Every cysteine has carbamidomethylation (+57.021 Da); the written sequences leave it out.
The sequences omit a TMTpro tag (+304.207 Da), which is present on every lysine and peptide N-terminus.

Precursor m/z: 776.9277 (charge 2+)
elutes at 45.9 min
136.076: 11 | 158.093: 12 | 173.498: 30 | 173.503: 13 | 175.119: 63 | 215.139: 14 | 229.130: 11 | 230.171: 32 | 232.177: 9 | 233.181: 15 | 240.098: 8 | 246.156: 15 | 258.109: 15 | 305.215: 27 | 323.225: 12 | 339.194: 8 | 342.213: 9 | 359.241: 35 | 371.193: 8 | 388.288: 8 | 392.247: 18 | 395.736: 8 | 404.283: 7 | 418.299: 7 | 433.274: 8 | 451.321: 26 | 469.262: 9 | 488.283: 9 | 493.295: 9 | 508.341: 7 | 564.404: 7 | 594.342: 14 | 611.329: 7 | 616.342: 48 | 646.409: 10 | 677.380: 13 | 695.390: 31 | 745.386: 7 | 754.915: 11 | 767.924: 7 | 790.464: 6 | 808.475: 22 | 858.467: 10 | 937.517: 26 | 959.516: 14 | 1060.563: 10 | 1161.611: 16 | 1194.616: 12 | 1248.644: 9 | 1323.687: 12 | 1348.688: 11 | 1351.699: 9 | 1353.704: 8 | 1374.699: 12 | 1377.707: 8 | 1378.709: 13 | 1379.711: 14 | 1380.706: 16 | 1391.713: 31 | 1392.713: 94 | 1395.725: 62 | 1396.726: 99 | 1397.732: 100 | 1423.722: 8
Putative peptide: STTTLEQEIAR, probability 0.99
Molecular formula: C59[13C]7H114N16[15N]2O24
Theoretical neutral mass: 1551.8429 Da
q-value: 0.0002
Protein match: DnaJ homolog subfamily C member 17 (Dnajc17, D3ZSC8)
Taxon: Rattus norvegicus
Residues whose order the peaks leave open: none
Annotated peaks: 158.09: y1-17, 175.12: y1, 229.13: y2-17, 246.16: y2, 305.22: cleaved tag, 342.21: y3-17, 359.24: y3, 371.19: internal LEQ, 392.25: b1, 488.28: y4, 493.30: b2, 594.34: b3, 616.34: y5, 677.38: b4-18, 695.39: b4, 745.39: y6, 767.92: parent-18^2, 790.46: b5-18, 808.48: b5, 858.47: y7, 937.52: b6, 959.52: y8, 1060.56: y9, 1161.61: y10, 1194.62: b8

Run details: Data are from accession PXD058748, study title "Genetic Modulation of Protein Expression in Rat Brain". The sample was sourced from Rattus norvegicus. Cleavage enzyme: trypsin. MS2 spectra: HCD, acquired on Orbitrap Fusion.